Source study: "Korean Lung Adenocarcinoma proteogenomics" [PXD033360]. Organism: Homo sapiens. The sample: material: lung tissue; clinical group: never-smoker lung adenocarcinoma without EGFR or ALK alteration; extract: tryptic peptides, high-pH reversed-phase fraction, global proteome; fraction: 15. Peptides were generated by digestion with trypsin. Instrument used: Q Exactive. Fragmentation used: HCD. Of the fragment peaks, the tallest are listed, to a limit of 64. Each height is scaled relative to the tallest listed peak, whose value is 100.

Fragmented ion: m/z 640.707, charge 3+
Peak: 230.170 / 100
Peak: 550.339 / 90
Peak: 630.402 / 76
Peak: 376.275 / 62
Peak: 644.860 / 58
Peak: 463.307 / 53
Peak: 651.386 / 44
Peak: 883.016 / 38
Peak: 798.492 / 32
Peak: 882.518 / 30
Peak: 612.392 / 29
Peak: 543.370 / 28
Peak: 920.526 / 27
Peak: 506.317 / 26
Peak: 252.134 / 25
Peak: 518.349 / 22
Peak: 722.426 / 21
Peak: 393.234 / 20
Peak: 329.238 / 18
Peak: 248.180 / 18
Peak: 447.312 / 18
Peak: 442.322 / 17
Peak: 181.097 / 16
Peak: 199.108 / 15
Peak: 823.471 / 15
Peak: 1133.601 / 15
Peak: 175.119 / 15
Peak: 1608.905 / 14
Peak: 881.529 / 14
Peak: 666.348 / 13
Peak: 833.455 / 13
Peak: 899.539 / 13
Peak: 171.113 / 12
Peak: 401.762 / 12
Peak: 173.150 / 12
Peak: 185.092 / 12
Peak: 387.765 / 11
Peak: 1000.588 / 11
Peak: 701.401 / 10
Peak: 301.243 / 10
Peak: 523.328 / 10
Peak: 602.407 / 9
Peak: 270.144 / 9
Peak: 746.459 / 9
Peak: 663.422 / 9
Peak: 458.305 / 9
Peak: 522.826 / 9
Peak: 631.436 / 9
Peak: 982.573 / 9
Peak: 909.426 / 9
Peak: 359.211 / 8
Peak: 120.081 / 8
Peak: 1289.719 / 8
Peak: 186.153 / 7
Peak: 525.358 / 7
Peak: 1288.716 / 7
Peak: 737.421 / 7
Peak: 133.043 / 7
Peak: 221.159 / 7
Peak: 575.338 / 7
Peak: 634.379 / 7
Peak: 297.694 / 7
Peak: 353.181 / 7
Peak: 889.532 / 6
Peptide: [TMT6plex]-VLTSPATTPTATSSK[TMT6plex]
Confidence in the match: very strong, 99%
Other contenders: -
Mods: a TMT 6/10/11-plex tag on the N-terminus and a TMT 6/10/11-plex tag on K15; Monoisotopic mass: 1919.0981 Da; Explained intensity: 61%; Bond coverage: 13 of 14; Source protein: Mucin-5B (MUC5B, Q9HC84); Protein's organism: Homo sapiens; Measured neutral mass: 1919.099 Da; Stretches of unproven order: P5-A6
Annotated peaks: internal-TP-CO = 171.113 | internal-TP-H2O = 181.097 | internal-SP = 185.092 | internal-TP = 199.108 | intact tag = 230.170 | internal-PAT-H2O = 252.134 | internal-PAT = 270.144 | a1 = 301.243 | b1 = 329.238 | y1 = 376.275 | b2 = 442.322 | y2 = 463.307 | b3-H2O = 525.358 | b3 = 543.370 | y3 = 550.339 | a4 = 602.407 | b4-H2O = 612.392 | b4 = 630.402 | y4 = 651.386 | y5 = 722.426 | b6 = 798.492 | y6 = 823.471 | b7-H2O = 881.529 | b7 = 899.539 | y7 = 920.526 | b8-H2O = 982.573 | b8 = 1000.588